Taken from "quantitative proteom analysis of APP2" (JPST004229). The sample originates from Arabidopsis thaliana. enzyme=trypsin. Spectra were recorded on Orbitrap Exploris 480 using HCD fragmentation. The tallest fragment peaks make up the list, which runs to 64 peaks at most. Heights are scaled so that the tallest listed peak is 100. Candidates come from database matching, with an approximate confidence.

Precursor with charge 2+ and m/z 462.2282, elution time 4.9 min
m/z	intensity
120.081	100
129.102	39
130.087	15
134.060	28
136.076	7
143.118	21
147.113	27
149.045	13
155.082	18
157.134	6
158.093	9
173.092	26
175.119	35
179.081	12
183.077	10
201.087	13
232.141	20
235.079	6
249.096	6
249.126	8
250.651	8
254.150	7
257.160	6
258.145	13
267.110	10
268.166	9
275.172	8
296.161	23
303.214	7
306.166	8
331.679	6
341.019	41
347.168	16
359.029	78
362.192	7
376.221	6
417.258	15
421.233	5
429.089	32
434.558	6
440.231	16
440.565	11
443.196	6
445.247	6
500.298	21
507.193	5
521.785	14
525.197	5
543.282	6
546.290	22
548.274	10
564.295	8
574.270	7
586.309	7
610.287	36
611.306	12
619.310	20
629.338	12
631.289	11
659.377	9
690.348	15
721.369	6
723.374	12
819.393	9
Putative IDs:
#1 EAIM(ox)STQK [very high, 99%]
Modifications: oxidation on M4
Formula: C37H66N10O15S
Theoretical neutral mass: 922.4430 Da
Matched intensity: 27%
Bond coverage: 5 of 7
Order not fixed by the main ion series: E1-A2, M4-S5
Ion assignments:
147.11: y1
275.17: y2
376.22: y3
610.29: y5
723.37: y6
362.19: y6++
201.09: b2
129.10: y1-H2O
130.09: y1-NH3
257.16: y2-H2O
258.15: y2-NH3
546.29: y5-CH4SO
659.38: y6-CH4SO
183.08: b2-H2O
296.16: b3-H2O
443.20: b4-H2O
173.09: a2